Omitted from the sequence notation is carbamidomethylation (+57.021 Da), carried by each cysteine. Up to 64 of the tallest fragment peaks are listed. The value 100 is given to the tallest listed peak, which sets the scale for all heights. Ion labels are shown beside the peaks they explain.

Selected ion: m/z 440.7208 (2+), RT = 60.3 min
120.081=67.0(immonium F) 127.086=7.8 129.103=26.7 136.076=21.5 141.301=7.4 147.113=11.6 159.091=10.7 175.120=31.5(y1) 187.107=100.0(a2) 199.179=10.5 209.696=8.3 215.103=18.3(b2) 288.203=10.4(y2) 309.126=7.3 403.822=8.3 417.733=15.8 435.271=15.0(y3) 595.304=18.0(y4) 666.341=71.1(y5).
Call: DVACFLR, firm, 98%
Modified residues: only the fixed ones
Formula: C38H61N11O11S
Theoretical neutral mass: 879.4273 Da
Precursor mass error: -0.3 ppm
Cleavages seen: 5 of 6
Precursor neutral mass: 879.427 Da

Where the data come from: The proteins had been digested by trypsin. The experiment used Q Exactive HF as its mass spectrometer.